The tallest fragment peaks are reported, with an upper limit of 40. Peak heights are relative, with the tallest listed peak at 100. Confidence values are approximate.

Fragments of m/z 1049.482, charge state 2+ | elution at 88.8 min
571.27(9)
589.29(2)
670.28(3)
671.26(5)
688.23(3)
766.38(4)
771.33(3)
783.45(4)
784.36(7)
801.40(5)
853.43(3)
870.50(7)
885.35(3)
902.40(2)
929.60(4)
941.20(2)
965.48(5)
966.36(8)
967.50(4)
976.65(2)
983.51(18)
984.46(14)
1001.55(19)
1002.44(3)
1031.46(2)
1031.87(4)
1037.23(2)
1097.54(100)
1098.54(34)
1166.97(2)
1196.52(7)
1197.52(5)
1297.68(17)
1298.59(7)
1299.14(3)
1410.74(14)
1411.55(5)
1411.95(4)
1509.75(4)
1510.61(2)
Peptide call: EC[+57.0215]NNAVITVPAYFNDSQR [90%]
Modified residues: carbamidomethylation on C2
Theoretical neutral mass: 2096.9586 Da
Matched intensity: 72%
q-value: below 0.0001
Precursor neutral mass: 2096.949 Da
Annotation:
766.38  y6
929.60  y7
1097.54  y9
1196.52  y10
1297.68  y11
1410.74  y12
1509.75  y13
589.29  b5
688.23  b6
801.40  b7
902.40  b8
1001.55  b9
571.27  b5-H2O
670.28  b6-H2O
671.26  b6-NH3
783.45  b7-H2O
784.36  b7-NH3
885.35  b8-NH3
983.51  b9-H2O
1002.44  b9 13C
1197.52  y10 13C
1298.59  y11 13C
1411.55  y12 13C
1510.61  y13 13C

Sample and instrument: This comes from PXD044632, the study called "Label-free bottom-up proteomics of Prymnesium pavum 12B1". Material from Prymnesium parvum was analysed. The sample: strain: 12B1; material: lyophilized cell pellet; extract: tryptic peptides (urea/SDS lysate). Proteolysis was carried out with trypsin. Acquisition: CID on Orbitrap Fusion. Fragment m/z values are accurate only to about 0.5.